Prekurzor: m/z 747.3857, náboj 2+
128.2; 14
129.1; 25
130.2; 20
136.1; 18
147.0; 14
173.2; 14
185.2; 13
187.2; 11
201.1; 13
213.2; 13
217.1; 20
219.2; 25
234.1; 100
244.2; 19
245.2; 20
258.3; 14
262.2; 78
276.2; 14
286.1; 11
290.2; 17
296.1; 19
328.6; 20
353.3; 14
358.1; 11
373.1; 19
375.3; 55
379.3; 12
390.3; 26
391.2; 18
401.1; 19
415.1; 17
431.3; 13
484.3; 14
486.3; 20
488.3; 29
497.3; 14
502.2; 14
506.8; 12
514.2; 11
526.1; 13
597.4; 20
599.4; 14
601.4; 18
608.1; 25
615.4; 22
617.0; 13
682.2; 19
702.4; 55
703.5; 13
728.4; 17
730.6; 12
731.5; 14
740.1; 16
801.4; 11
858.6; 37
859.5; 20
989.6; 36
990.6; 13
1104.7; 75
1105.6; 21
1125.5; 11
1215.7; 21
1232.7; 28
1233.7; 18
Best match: NFQDMGVTLLIDK
How sure: 99%
Elemental formula: C66H108N16O21S
Precursor mass error: -1.8 ppm
Intensity explained: 52%
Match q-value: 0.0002
Protein match: Extracellular solute-binding protein family 1 (Ccel_2997, B8I8V9)
Protein positions: 378-390
Measured neutral mass: 1492.757 Da
Peak identities: {"a2": 234.1, "y2 or b2": 262.2, "y10": 1104.7, "y3": 375.3, "y6": 702.4, "y8": 858.6, "y9": 989.6, "y4 or b4-NH3": 488.3, "y11 or b11": 1232.7, "b3": 390.3, "y1-H2O": 129.1, "b11-NH3 or y11-NH3": 1215.7, "y10 13C": 1105.6, "y8 13C": 859.5, "b2-NH3 or y2-NH3": 245.2, "b2-H2O or y2-H2O": 244.2, "y5": 601.4, "y1": 147.0, "y9 13C": 990.6, "y11++": 617.0, "y6 13C": 703.5}

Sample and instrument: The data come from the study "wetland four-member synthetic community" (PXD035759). The sample: organism: Ruminiclostridium cellulolyticum + Desulfovibrio vulgaris + Methanospirillum hungatei + Methanosaeta concilii; strain: H10 + Hildenborough + JF-1 + GP6; material: cells (quad-culture cell pellet); medium: modified VM medium with 10 g/L cellulose. Proteolysis was carried out with trypsin. Note that the data were acquired on LTQ Orbitrap Elite with HCD fragmentation. The fragment scans are low resolution (about ±0.5 m/z).